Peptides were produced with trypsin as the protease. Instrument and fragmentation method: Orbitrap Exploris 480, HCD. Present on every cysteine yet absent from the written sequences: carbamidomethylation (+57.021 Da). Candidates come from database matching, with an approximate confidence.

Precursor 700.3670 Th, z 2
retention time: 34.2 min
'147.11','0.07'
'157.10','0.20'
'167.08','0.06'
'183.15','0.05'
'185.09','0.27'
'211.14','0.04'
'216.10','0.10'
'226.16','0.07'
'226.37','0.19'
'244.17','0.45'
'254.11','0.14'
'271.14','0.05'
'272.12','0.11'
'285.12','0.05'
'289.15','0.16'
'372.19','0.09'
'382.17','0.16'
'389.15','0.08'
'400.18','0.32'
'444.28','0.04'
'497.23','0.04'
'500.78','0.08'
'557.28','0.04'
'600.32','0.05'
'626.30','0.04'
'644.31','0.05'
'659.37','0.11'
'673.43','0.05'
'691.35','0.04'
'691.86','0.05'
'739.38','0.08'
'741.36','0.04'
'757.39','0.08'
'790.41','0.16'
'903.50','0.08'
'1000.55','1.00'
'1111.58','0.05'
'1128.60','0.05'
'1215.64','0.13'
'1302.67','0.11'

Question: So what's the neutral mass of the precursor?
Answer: Result 1398.719 Da; calc: (m/z − 1.00728) × 2.

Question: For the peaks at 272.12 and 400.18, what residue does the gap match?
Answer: With a residue mass of 128.06, glutamine (Q) matches the gap of 128.06.

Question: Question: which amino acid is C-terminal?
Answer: Lysine, K.

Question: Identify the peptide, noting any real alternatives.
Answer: PSSQPIMSQSLPK
Confidence: 99%
Other candidates: none

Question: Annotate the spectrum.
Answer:
  147.11 y1
  244.17 y2
  444.28 y4
  659.37 y6
  790.41 y7
  903.50 y8
  1000.55 y9
  500.78 y9++
  1128.60 y10
  1215.64 y11
  1302.67 y12
  185.09 b2
  272.12 b3
  400.18 b4
  497.23 b5
  741.36 b7
  226.16 y2-H2O
  1111.58 y10-NH3
  167.08 b2-H2O
  254.11 b3-H2O
  382.17 b4-H2O
  157.10 a2
  372.19 a4
  691.35 p-H2O++
  691.86 p-NH3++
  183.15 internal-PI-CO
  211.14 internal-PI
  216.10 internal-SQ
  557.28 internal-PIMSQ
  644.31 internal-PIMSQS

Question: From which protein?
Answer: SLIT-ROBO Rho GTPase-activating protein 2 (SRGAP2, O75044), residues 875 to 887.

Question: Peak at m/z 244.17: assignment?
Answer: Assignment for m/z 244.17: y2, i.e. the last 2 residues (PK), charge 1+.